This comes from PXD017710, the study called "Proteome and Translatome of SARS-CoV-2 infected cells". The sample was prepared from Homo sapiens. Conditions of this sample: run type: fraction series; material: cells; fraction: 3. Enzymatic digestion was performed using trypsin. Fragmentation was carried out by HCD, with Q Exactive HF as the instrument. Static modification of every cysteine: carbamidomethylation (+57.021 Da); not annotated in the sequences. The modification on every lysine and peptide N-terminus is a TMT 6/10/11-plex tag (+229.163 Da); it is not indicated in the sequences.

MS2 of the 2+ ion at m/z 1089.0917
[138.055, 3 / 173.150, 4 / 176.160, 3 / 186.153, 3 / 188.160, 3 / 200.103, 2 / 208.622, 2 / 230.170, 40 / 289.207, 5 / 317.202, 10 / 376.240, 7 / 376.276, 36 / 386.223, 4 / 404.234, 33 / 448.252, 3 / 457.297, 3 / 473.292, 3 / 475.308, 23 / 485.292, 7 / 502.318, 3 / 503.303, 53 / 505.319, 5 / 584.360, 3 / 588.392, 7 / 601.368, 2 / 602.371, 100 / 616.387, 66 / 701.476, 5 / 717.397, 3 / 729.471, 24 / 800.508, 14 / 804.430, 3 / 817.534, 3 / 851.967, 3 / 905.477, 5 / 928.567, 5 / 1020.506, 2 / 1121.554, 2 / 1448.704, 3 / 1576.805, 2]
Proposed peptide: SSVLIAQQTDTSDPEK
ID confidence: confident
Elemental formula: C87[13C]8H159N21[15N]2O34 | Calculated monoisotopic mass: 2176.1629 Da | Matched intensity: 92% | Source protein: Ran GTPase-activating protein 1 (RANGAP1, P46060) | Measured neutral mass: 2176.169 Da | Stretches of unproven order: none
Interpreted peaks: {"y1": 376.28, "y2": 505.32, "y3": 602.37, "y4": 717.40, "y5": 804.43, "y6": 905.48, "y7": 1020.51, "y8": 1121.55, "y11": 1448.70, "b1": 317.20, "b2": 404.23, "b3": 503.30, "b4": 616.39, "b5": 729.47, "b6": 800.51, "b7": 928.57, "y3-18": 584.36, "b2-18": 386.22, "b3-18": 485.29, "a1": 289.21, "a2": 376.24, "a3": 475.31, "a4": 588.39, "a5": 701.48, "int. AQ": 200.10, "cleaved tag": 230.17}